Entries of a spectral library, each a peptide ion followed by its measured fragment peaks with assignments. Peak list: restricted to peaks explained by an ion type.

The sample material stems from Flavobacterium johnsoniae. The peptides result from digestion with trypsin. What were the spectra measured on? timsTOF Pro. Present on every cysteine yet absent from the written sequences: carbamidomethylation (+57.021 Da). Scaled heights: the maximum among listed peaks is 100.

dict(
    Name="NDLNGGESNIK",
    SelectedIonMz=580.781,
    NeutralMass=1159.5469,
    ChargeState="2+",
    data={212.063: (5, "b2-H2O"), 325.149: (4, "b3-H2O"), 326.130: (7, "b3-NH3"), 343.158: (27, "b3"), 457.201: (7, "b4"), 461.269: (14, "y4"), 497.191: (4, "b5-NH3"), 572.267: (12, "precursor-NH3^2"), 647.331: (30, "y6"), 687.331: (4, "y7-NH3"), 704.353: (93, "y7"), 801.378: (9, "y8-NH3"), 818.398: (100, "y8"), 914.463: (10, "y9-NH3"), 931.482: (36, "y9"), 1014.459: (4, "b10"), 1046.522: (4, "y10")}
)
Assignment confidence: 0.99

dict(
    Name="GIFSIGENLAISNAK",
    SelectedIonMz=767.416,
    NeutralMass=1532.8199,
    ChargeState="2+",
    data={218.150: (5, "y2"), 318.178: (7, "b3"), 387.199: (23, "b4-H2O"), 405.214: (23, "b4"), 414.197: (5, "int(IGEN)"), 419.223: (41, "y4"), 500.285: (12, "b5-H2O"), 532.312: (15, "y5"), 557.307: (6, "b6-H2O"), 599.828: (4, "y12-H2O^2"), 603.347: (21, "y6"), 682.359: (9, "y13^2"), 716.431: (4, "y7"), 830.473: (24, "y8"), 959.515: (13, "y9"), 1016.535: (100, "y10"), 1098.591: (5, "b11-NH3"), 1129.616: (20, "y11"), 1216.653: (32, "y12"), 1363.716: (20, "y13")}
)
Assignment confidence: 0.99